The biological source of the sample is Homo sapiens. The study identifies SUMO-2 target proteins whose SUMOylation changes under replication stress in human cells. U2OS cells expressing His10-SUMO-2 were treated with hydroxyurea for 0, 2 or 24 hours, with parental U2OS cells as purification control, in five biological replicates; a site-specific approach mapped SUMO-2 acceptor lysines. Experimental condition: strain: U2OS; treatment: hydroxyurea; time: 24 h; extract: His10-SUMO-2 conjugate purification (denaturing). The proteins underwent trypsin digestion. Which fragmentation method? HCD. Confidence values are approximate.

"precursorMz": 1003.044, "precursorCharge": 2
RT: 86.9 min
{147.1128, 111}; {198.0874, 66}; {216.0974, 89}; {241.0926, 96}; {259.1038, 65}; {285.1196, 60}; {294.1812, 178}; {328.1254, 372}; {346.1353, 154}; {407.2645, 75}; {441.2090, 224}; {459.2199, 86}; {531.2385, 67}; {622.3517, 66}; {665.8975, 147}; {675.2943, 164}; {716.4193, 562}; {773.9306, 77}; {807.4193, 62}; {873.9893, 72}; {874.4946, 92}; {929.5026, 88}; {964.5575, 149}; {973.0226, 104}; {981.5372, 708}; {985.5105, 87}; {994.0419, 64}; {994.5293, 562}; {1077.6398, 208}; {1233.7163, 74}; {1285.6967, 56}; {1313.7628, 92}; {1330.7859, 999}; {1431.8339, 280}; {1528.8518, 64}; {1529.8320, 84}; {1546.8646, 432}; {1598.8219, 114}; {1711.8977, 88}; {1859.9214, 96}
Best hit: (+43.01)-SQSIDTPGVISRVSQLFK [high, 99%]
PTMs: carbamylation on the N-terminus
Chemical formula: C87H145N25O29
Calculated monoisotopic mass: 2004.0640 Da
Source protein: Paired amphipathic helix protein Sin3a (SIN3A, Q96ST3)
Protein's organism: Homo sapiens
Precursor neutral mass: 2004.073 Da
Peaks accounted for:
147.1128  y1
198.0874  int. QS-18
216.0974  int. QS
241.0926  b2-18
259.1038  b2
294.1812  y2
328.1254  b3-18
346.1353  b3
407.2645  y3
441.2090  b4-18
459.2199  b4
622.3517  y5
665.8975  y12(2+)
675.2943  b6
716.4193  y13(2+)
773.9306  y14(2+)
873.9893  y16(2+)
874.4946  y16(2+) 13C
929.5026  y17-17(2+)
964.5575  y8
994.0419  parent-18(2+)
994.5293  parent-17(2+)
1077.6398  y9
1313.7628  y12-17
1330.7859  y12
1431.8339  y13
1528.8518  y14-18
1529.8320  y14-17
1546.8646  y14
1598.8219  b15
1711.8977  b16